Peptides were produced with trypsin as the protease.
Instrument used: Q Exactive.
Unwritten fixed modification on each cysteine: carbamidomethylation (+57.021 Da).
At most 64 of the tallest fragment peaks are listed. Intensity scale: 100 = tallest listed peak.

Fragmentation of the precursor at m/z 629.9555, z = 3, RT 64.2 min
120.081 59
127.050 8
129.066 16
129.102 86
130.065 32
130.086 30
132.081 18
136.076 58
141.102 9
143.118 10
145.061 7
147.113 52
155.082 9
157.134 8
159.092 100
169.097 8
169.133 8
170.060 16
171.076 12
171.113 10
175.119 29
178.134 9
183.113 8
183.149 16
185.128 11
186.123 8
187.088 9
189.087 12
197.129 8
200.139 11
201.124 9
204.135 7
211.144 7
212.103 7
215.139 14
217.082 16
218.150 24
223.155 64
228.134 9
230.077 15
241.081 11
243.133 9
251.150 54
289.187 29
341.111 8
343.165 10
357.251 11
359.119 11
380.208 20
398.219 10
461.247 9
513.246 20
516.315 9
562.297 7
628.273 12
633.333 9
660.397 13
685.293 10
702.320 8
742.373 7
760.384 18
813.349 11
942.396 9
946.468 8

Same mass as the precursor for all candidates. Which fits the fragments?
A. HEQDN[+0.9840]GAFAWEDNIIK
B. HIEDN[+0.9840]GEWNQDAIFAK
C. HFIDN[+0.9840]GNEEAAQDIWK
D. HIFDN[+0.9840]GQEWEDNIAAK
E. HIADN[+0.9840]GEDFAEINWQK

(D)

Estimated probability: 0.99
Interpreted peaks: 120.08 [F immonium], 129.10 [y1-H2O], 130.09 [y1-NH3], 147.11 [y1], 157.13 [int(IA-CO)], 159.09 [W immonium], 185.13 [int(IA)], 200.14 [y2-H2O], 201.12 [y2-NH3], 218.15 [y2], 223.16 [a2], 228.13 [int(NI)], 230.08 [int(DN)], 251.15 [b2], 289.19 [y3], 341.11 [int(EDN-H2O)], 343.17 [int(DNI)], 359.12 [int(EDN)], 380.21 [b3-H2O], 398.22 [b3], 513.25 [b4], 516.32 [y5], 628.27 [b5], 685.29 [b6], 742.37 [y7-H2O], 760.38 [y7], 813.35 [b7], 942.40 [b8], 946.47 [y8]